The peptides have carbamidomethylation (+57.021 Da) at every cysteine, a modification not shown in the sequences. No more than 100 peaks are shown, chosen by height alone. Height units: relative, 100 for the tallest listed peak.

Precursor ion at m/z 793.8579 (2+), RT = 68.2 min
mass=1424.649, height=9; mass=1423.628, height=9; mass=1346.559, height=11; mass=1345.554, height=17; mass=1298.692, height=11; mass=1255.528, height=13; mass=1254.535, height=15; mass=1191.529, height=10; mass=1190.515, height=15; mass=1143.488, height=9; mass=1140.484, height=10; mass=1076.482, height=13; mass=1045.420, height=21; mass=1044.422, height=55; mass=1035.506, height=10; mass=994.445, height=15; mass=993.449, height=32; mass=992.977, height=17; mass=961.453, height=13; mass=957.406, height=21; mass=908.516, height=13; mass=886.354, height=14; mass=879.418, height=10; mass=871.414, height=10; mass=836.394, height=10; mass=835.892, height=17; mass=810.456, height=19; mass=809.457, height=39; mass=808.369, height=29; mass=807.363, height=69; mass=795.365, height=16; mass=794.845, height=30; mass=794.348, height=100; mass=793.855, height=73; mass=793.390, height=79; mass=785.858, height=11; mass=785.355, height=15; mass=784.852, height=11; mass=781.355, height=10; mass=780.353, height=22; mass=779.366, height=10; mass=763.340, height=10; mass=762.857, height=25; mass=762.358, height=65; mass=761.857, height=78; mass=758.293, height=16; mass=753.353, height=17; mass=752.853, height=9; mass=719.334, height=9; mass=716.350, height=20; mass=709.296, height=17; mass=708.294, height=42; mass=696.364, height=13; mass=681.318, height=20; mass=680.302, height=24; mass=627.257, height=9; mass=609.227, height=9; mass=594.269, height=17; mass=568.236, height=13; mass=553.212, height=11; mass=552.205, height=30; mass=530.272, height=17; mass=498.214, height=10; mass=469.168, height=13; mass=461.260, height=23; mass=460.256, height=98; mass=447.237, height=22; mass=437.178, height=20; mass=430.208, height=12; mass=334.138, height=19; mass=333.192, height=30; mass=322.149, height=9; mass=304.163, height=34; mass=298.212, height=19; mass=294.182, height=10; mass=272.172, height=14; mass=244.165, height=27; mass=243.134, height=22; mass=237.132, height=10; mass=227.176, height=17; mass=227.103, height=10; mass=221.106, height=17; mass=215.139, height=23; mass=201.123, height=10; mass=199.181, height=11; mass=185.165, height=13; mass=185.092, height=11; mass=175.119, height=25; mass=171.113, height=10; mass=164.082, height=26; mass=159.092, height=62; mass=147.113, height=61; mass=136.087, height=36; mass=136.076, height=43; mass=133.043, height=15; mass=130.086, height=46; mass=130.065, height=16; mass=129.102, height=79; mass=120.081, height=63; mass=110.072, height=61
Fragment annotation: 110.072 [Imm-H]; 129.102 [y1-H2O]; 130.086 [y1-NH3]; 136.087 [a1]; 147.113 [y1]; 159.092 [Imm-W]; 164.082 [b1]; 221.106 [b2]; 322.149 [b3]; 333.192 [y2]; 430.208 [y3-NH3]; 437.178 [b4]; 447.237 [y3]; 530.272 [y4-CH4SO]; 552.205 [b5]; 553.212 [b5 M+1]; 594.269 [y4]; 609.227 [b6]; 680.302 [a7]; 708.294 [b7]; 709.296 [b7 M+1]; 716.350 [y5-CH4SO]; 761.857 [precursor-CH4SO²⁺]; 762.358 [precursor-CH4SO²⁺ M+1]; 762.857 [precursor-CH4SO²⁺ M+2]; 779.366 [a8]; 780.353 [y5]; 781.355 [y5 M+1]; 784.852 [precursor-H2O²⁺]; 785.355 [precursor-NH3²⁺]; 785.858 [precursor-NH3²⁺ M+1]; 793.855 [precursor²⁺]; 807.363 [b8]; 808.369 [b8 M+1]; 879.418 [y6]; 961.453 [y7-NH3]; 993.449 [b9]; 994.445 [b9 M+1]; 1035.506 [y8]; 1076.482 [b10-CH4SO]; 1140.484 [b10]; 1254.535 [b11]; 1255.528 [b11 M+1]; 1423.628 [y12]
First choice: [Delta:H(2)C(2)]-HGTDDGVVWM[Oxidation]NWK - medium

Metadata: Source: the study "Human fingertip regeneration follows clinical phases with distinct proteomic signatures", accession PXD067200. Species sampled: Homo sapiens. The sample: material: wound fluid; clinical group: fingertip amputation wound; treatment: silicone finger cap. Proteolytic enzyme: trypsin. The instrument in this experiment was Q Exactive HF.